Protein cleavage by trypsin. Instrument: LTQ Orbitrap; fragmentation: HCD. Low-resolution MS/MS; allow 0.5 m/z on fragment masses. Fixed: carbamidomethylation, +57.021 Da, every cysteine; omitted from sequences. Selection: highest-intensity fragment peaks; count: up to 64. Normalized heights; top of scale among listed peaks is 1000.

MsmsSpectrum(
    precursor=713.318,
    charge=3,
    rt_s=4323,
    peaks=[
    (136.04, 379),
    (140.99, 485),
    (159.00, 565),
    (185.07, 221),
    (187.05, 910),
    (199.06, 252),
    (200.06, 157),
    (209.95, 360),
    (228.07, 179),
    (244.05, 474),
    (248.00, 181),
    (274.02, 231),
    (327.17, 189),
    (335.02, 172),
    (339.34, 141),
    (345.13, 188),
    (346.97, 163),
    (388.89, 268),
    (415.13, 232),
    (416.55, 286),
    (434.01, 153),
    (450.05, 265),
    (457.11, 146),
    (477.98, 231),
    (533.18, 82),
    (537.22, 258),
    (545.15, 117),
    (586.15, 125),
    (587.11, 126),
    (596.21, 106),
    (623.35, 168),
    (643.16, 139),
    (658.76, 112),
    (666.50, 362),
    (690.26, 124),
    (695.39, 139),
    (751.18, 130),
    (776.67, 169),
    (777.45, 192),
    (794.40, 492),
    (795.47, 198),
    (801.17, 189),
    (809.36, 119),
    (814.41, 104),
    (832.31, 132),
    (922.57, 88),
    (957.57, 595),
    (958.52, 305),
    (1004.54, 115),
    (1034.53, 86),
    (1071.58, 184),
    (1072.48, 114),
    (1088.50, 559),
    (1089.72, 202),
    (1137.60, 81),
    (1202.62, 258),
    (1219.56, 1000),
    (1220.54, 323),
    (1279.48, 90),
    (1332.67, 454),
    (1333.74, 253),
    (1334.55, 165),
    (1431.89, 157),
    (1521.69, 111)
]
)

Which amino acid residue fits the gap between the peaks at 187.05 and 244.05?
Difference 57.00, in line with glycine (G) (residue mass 57.02).

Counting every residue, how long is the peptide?
Number of residues: 18.

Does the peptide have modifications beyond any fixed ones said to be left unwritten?
No, none.

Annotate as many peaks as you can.
y4	537.22
y6	794.40
y7	957.57
y8	1088.50
y9	1219.56
y10	1332.67
y11^3	477.98
b2	187.05
b3	244.05
b14^2	801.17
y6-NH3	777.45
a2	159.00
a4	345.13
y5 or y10^2	666.50
imm Y	136.04
y6 13C	795.47
y7 13C	958.52
y9 13C	1220.54
y10 13C	1333.74

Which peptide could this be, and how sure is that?
ADGESCSVLMMYQESKFR 99%

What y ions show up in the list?
y4, y6, y7, y8, y9, y10 and y11.